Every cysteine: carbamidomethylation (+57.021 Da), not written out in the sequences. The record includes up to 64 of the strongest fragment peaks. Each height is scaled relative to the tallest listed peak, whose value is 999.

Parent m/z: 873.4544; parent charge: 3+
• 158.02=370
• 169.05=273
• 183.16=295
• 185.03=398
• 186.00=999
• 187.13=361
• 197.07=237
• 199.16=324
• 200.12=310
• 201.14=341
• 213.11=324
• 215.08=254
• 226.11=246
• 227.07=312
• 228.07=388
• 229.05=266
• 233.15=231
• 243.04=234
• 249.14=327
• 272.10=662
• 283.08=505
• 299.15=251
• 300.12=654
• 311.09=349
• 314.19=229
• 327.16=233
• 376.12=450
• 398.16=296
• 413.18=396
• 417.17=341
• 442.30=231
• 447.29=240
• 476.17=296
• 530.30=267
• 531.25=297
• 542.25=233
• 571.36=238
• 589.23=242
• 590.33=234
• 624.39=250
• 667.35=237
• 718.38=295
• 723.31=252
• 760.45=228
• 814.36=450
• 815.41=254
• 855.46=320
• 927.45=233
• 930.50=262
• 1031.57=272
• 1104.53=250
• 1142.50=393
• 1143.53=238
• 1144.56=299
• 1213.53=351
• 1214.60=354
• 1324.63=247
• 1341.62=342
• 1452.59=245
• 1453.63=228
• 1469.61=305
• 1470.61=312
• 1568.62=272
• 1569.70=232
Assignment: NANLYFLDVVQQANTIFHLFDK[+8.0142]
Match probability: 0.99
Could also be: -
Molecular formula: C116[13C]6H180N28[15N]2O34; Calculated monoisotopic mass: 2617.3420 Da; Matched intensity: 44%; Source protein: Exocyst complex component 5 (EXOC5, O00471); Residues: 477-498; Measured neutral mass: 2617.341 Da; Stretches of unproven order: N1-A2, Y5-F6, L7-D8, N14-T15, F20-K22
Fragment assignments:
a2	158.02
b2-NH3	169.05
b2	186.00
a3	272.10
b3-NH3	283.08
b3	300.12
b4	413.18
y3	417.17
b8++	476.17
y4	530.30
y5	667.35
b6	723.31
y6	814.36
y6 isotope	815.41
y7	927.45
y9	1142.50
y9 isotope	1143.53
y10	1213.53
y11-NH3	1324.63
y11	1341.62
y12	1469.61
y12 isotope	1470.61
y13	1568.62
y13 isotope	1569.70

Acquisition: The sample was sourced from Homo sapiens. These spectra were measured on Orbitrap Fusion. Low-resolution MS/MS; allow 0.5 m/z on fragment masses.